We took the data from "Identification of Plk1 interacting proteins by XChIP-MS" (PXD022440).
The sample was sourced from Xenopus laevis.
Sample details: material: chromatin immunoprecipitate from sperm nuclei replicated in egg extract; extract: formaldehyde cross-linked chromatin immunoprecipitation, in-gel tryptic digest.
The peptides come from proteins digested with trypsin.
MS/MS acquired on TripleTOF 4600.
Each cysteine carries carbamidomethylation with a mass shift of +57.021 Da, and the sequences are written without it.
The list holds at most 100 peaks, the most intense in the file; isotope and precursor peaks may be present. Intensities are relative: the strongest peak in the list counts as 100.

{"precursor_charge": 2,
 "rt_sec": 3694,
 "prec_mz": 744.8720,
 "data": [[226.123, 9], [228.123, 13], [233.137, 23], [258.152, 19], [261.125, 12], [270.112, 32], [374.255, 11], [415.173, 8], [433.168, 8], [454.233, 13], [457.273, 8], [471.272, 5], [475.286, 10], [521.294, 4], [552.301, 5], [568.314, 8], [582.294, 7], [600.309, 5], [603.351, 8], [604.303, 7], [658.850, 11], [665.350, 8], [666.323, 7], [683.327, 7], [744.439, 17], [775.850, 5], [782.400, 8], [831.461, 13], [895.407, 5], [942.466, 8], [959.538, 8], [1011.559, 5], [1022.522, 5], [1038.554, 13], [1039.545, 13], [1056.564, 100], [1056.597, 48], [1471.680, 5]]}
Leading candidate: GDPYPQEVGATVQK
Certainty: 0.90
Modified residues: none; Mass error: +2.6 ppm; Share of listed intensity explained: 51%; Order taken from the database: G1-D2, E7-V8, G9-A10, T11-K14
Labelled peaks: int. PY = 261.125, b3 = 270.112, b4 = 433.168, int. PQEV = 454.233, y4-18 = 457.273, y4 = 475.286, int. PQEVGA = 582.294, y6 = 603.351, y12^2 = 658.850, y8 = 831.461, y9 = 959.538, y10-18 = 1038.554, y10-17 = 1039.545, y10 = 1056.564